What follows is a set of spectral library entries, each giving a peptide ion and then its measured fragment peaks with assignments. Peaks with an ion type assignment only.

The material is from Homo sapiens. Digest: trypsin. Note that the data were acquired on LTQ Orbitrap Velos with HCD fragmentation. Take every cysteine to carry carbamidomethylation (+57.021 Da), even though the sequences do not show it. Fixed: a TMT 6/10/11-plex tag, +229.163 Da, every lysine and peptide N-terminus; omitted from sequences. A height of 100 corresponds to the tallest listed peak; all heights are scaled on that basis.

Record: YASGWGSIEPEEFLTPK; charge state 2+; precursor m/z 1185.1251
102.0550 4 = E immonium | 120.0809 6 = F immonium | 159.0918 8 = W immonium
199.1077 12 = int TP | 209.0922 4 = int EP-H2O | 227.1026 20 = int EP
230.1703 100 = intact tag | 244.1084 4 = int GW | 259.0923 4 = int EE
338.1350 5 = int EPE-H2O | 356.1454 22 = int EPE | 365.2386 21 = a_1
376.2756 28 = y_1 | 393.2335 39 = b_1 | 406.1617 3 = int EEF
436.2763 9 = a_2 | 464.2708 24 = b_2 | 473.3286 96 = y_2
485.1868 3 = int EPEE | 503.2135 8 = int PEEF | 523.3074 6 = a_3
551.3029 17 = b_3 | 556.3662 4 = y_3-H2O | 574.3764 19 = y_3
580.3286 4 = a_4 | 590.3148 5 = b_4-H2O | 608.3238 26 = b_4
687.4598 4 = y_4 | 766.4084 25 = a_5 | 794.4028 15 = b_5
834.5278 3 = y_5 | 851.4238 19 = b_6 | 910.4618 15 = a_7
920.4461 11 = b_7-H2O | 938.4564 37 = b_7 | 1023.5453 7 = a_8
1051.5406 13 = b_8 | 1152.5883 6 = a_9 | 1180.5836 24 = b_9
1406.6761 3 = b_11 | 1535.7211 5 = b_12
Certainty: firm

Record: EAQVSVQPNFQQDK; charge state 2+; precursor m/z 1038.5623
101.0711 5 = Q immonium | 120.0809 5 = F immonium | 187.1079 4 = int VS
200.1029 4 = int AQ | 212.1030 14 = int PN | 230.1703 100 = intact tag
315.1662 5 = int QVS | 331.2180 21 = a_1 | 359.1714 9 = int PNF
359.2129 41 = b_1 | 376.2758 57 = y_1 | 402.2550 15 = a_2
430.2502 37 = b_2 | 487.2302 7 = int QPNF | 491.3030 14 = y_2
530.3137 27 = a_3 | 558.3087 82 = b_3 | 619.3618 16 = y_3
629.3821 13 = a_4 | 657.3770 34 = b_4 | 716.4154 6 = a_5
726.3987 20 = b_5-H2O | 730.3140 5 = int PNFQQD | 730.3932 5 = y_4-NH3
744.4088 53 = b_5 | 747.4201 11 = y_4 | 815.4827 8 = a_6
825.4667 12 = b_6-H2O | 843.4769 20 = b_6 | 894.4888 11 = y_5
943.5440 5 = a_7 | 971.5356 19 = b_7 | 1008.5299 4 = y_6
1088.5564 5 = y_7-NH3 | 1105.5841 26 = y_7 | 1216.6191 4 = y_8-NH3
1419.7356 3 = y_10
Certainty: firm

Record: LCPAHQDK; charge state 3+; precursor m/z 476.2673
101.0710 5 = Q immonium | 110.0715 100 = H immonium | 133.0431 10 = C(cam) immonium
230.1704 54 = intact tag | 266.1248 5 = int HQ | 315.2594 11 = a_1
329.1278 4 = int CPA | 343.2543 27 = b_1 | 376.2758 29 = y_1
378.7138 3 = y_4 2+ | 491.3027 22 = y_2 | 503.2850 65 = b_2
600.3375 9 = b_3 | 602.3347 10 = y_3-NH3 | 619.3611 20 = y_3
643.3798 25 = a_4 | 671.3748 25 = b_4 | 756.4203 5 = y_4
Certainty: firm